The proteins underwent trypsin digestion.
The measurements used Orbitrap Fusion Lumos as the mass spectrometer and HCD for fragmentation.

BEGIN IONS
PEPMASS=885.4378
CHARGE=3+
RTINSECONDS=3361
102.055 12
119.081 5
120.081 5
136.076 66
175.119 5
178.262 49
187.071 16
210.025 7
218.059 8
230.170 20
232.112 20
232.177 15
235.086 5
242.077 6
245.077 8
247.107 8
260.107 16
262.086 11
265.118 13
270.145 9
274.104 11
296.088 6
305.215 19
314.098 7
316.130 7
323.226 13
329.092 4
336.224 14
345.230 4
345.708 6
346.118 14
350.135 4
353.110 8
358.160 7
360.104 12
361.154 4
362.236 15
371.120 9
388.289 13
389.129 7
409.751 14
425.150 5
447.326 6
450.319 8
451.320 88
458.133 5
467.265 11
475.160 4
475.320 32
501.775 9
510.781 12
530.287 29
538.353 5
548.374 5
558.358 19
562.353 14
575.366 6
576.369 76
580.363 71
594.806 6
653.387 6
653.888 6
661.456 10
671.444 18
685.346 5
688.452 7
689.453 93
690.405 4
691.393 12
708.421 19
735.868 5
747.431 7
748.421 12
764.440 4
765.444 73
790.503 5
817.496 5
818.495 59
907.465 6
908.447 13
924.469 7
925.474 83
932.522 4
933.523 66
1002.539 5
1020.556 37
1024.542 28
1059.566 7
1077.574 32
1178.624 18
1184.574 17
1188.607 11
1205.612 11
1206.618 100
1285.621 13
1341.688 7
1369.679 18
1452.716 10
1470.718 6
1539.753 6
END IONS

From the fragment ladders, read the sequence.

The precursor appears at m/z 885.4378 with charge 3+; its neutral mass is 2653.292 Da.

y series, reading in from the C-terminus, initial value water plus a proton (19.018):
y1 451.320: +432.302 = K(+304.21)
y2 580.363: +129.043 = E
y3 708.421: +128.058 = Q
y4 765.444: +57.023 = G
y5 925.474: +160.030 = C(+57.02)
y6 1024.542: +99.068 = V
y7 1184.574: +160.032 = C(+57.02)
y8 1285.621: +101.047 = T
From the last y ion to the whole peptide (MH+): 1368.68 = an unresolved gap

b ladder, starting at 1.007 for a proton, read from the N-terminus:
b1 362.236: +361.229 = G with the terminal +304.21
b2 475.320: +113.084 = L/I
b3 576.369: +101.049 = T
b4 689.453: +113.084 = L/I
b5 818.495: +129.042 = E
b6 933.523: +115.028 = D
b7 1020.556: +87.033 = S
b8 1077.574: +57.018 = G
b9 1206.618: +129.044 = E
b10 1369.679: +163.061 = Y
b11 1470.718: +101.039 = T

Result: [TMTpro]-GLTIEDSGEYTC[Carbamidomethyl]VC[Carbamidomethyl]GQEK[TMTpro], 2653.286 Da (calculated). Caveat: nothing in these steps tells L from I.

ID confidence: 0.99
Peak assignments: y1 = 451.32, y2 = 580.36, y3 = 708.42, y4 = 765.44, y5 = 925.47, y6 = 1024.54, y7 = 1184.57, y8 = 1285.62, b1 = 362.24, b2 = 475.32, b3 = 576.37, b4 = 689.45, b5 = 818.50, b6 = 933.52, b7 = 1020.56, b8 = 1077.57, b9 = 1206.62, b10 = 1369.68, b11 = 1470.72, y2-H2O = 562.35, y3-H2O = 690.41, y3-NH3 = 691.39, y3-H2O²⁺ = 345.71, y4-H2O = 747.43, y4-NH3 = 748.42, y5-H2O = 907.47, y5-NH3 = 908.45, b3-H2O = 558.36, b4-H2O = 671.44, b7-H2O = 1002.54, b8-H2O = 1059.57, b9-H2O = 1188.61, b11-H2O = 1452.72, a2 = 447.33, a3 = 548.37, a4 = 661.46, a5 = 790.50, a9 = 1178.62, a10 = 1341.69, internal GE = 187.07, internal C[Carbamidomethyl]G = 218.06, internal C[Carbamidomethyl]V-CO = 232.11, internal ED = 245.08, internal YT-H2O = 247.11, internal C[Carbamidomethyl]V = 260.11, internal TC[Carbamidomethyl] = 262.09, internal YT = 265.12, internal SGE = 274.10, internal C[Carbamidomethyl]GQ = 346.12, internal GEY = 350.14, internal IED = 358.16, internal TC[Carbamidomethyl]V = 361.15, internal EDSG = 389.13, internal YTC[Carbamidomethyl] = 425.15, internal C[Carbamidomethyl]GQE = 475.16, E immonium = 102.06, Y immonium = 136.08, whole tag = 305.22